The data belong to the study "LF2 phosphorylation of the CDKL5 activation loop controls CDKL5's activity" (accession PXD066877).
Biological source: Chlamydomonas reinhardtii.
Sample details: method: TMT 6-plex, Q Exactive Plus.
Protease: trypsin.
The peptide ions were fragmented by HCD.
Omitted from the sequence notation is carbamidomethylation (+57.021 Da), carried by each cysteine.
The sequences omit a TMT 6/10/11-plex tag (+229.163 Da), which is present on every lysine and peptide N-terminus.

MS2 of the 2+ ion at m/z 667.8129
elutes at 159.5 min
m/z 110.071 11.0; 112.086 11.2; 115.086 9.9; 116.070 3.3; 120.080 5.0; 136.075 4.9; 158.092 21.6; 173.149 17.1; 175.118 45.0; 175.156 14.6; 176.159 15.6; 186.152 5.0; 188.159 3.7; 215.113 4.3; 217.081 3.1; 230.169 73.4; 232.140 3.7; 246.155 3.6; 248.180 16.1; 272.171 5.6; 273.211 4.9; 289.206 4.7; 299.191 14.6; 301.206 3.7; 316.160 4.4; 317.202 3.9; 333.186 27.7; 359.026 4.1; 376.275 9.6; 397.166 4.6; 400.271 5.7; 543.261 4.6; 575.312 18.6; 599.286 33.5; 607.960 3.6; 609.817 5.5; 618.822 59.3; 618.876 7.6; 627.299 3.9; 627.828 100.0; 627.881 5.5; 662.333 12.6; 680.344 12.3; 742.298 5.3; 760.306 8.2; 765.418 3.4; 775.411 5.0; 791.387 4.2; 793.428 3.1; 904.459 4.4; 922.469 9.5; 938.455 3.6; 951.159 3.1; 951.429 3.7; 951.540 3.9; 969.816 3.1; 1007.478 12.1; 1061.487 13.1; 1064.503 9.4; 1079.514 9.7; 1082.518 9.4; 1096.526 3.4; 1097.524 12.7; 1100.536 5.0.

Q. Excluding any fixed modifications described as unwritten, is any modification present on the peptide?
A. Reportable modification: yes; phosphorylation on S1.

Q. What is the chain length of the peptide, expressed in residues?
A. The peptide is 9 residues long.

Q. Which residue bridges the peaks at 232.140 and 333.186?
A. Observed 101.046, residue mass 101.048, matched to threonine (T).

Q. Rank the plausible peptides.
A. S(+79.97)FSEIETGR
How sure: almost certain, 99%

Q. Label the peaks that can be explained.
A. intact tag 230.169, precursor-H3PO4++ 618.822, y1 175.118, y3 333.186, y1-NH3 158.092, y5 575.312, b4-H3PO4 662.333, imm. R-NH3 112.086, b4 760.306, b4-H2O 742.298, imm. F 120.080, b5-H3PO4 775.411, b1 397.166, b6-H3PO4 904.459, y3-NH3 316.160, y2-NH3 215.113, y7 791.387, y2 232.140, y8 938.455